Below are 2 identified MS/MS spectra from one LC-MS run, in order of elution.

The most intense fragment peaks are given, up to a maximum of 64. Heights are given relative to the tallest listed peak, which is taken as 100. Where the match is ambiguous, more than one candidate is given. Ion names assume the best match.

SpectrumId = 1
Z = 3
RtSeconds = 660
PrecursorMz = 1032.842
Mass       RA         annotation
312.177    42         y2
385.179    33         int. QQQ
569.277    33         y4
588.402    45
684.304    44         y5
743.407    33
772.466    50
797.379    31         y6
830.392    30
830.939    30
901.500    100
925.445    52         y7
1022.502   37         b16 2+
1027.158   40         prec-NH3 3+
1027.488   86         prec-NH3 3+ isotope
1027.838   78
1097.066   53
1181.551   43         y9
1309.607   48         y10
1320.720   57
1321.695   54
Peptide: LKQHQQQQQQQQQQQQQQLDEQHR
Reliability: 0.90
Formula: C125H202N48O45

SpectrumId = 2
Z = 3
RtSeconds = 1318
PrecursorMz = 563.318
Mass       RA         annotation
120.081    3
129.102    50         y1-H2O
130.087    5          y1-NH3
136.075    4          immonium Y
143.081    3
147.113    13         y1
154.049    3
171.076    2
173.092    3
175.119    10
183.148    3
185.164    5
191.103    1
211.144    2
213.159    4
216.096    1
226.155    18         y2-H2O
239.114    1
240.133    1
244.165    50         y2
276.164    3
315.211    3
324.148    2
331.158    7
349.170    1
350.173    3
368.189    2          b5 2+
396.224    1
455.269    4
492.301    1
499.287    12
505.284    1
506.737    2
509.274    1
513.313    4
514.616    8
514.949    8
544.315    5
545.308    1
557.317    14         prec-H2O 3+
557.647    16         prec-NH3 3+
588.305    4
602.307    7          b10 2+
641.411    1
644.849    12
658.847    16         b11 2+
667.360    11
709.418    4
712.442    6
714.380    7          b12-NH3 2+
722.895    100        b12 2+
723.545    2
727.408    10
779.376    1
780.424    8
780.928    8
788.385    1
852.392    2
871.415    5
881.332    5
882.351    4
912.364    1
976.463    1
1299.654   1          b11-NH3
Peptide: RYC[Carbamidomethyl]VRPNSGLIKPK
Reliability: 0.85
Competing matches: none of these (0.15)
Formula: C74H126N24O19S
Taxon: Nasonia vitripennis

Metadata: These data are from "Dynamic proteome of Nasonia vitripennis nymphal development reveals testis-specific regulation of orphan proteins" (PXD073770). Organism of origin: Nasonia vitripennis. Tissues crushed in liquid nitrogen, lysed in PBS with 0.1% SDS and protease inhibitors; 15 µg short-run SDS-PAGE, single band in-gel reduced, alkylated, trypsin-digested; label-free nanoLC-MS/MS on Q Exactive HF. The digestion used trypsin. Instrument of acquisition: Q Exactive HF.